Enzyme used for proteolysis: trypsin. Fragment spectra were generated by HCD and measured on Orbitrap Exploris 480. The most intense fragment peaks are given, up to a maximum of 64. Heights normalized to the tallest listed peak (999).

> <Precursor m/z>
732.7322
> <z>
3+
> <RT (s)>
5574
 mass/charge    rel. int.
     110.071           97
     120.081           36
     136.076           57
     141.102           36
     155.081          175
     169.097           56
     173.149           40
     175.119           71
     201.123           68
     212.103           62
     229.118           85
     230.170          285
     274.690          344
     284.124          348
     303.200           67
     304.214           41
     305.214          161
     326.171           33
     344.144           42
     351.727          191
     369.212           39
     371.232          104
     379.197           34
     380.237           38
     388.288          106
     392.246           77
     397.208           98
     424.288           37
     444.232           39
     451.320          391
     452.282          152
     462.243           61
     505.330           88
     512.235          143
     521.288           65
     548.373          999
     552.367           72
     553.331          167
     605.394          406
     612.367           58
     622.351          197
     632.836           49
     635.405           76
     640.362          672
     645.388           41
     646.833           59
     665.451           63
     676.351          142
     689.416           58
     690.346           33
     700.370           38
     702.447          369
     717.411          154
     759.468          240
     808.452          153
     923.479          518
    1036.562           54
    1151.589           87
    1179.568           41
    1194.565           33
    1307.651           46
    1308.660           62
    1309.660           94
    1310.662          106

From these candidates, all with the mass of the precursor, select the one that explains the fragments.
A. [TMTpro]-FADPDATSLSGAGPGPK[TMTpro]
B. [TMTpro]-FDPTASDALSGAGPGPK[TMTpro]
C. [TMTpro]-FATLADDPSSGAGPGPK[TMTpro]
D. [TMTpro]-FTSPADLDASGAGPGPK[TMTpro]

The answer is [TMTpro]-FTSPADLDASGAGPGPK[TMTpro], option D.

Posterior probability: 99%
Interpreted peaks: 120.081 -> imm(F); 141.102 -> internal-PA-CO; 155.081 -> internal-GP; 169.097 -> internal-PA; 201.123 -> internal-DL-CO; 212.103 -> internal-GPG; 229.118 -> internal-DL; 274.690 -> y2²⁺; 284.124 -> internal-PAD; 303.200 -> y3²⁺; 305.214 -> tag ion; 344.144 -> internal-DLD; 351.727 -> y4²⁺; 380.237 -> y5²⁺; 397.208 -> internal-PADL; 424.288 -> a1; 451.320 -> y1; 452.282 -> b1; 512.235 -> internal-PADLD; 548.373 -> y2; 553.331 -> b2; 605.394 -> y3; 612.367 -> a3; 622.351 -> b3-H2O; 640.362 -> b3; 702.447 -> y4; 759.468 -> y5; 808.452 -> b5; 923.479 -> b6; 1036.562 -> b7; 1151.589 -> b8; 1309.660 -> b10; 1310.662 -> b10+i